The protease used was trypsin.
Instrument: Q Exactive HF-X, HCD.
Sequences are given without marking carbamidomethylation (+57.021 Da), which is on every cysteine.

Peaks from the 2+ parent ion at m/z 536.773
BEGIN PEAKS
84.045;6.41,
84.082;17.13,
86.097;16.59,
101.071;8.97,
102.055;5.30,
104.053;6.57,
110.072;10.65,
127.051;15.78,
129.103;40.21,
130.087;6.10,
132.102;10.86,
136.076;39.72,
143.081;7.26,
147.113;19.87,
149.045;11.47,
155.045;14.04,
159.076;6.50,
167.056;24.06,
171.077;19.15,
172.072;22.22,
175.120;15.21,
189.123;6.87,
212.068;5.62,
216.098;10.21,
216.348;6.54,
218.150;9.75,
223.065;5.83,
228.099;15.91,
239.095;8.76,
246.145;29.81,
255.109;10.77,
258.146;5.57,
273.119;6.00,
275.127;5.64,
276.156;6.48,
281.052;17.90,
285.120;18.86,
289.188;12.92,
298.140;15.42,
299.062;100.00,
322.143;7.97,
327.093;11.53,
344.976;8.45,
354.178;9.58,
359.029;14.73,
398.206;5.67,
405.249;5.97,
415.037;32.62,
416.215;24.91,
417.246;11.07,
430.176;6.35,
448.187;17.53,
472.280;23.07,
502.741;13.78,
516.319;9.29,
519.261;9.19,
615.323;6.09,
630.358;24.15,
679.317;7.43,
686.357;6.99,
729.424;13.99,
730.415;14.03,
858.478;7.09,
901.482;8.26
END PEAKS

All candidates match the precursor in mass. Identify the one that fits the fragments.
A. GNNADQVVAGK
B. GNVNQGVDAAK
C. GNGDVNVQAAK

Option: C; peptide: GNGDVNVQAAK. The b and y ions that match come to 3 for A, 5 for B and 9 for C.

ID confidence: firm
Identified fragments: 84.045 -> Q-NH3 immonium; 84.082 -> K-NH3 immonium; 101.071 -> Q immonium; 129.103 -> y(1)-H2O; 130.087 -> y(1)-NH3; 147.113 -> y(1); 155.045 -> b(2)-NH3; 172.072 -> b(2); 212.068 -> b(3)-NH3; 218.150 -> y(2); 289.188 -> y(3); 327.093 -> b(4)-NH3; 417.246 -> y(4); 516.319 -> y(5); 630.358 -> y(6); 729.424 -> y(7); 901.482 -> y(9)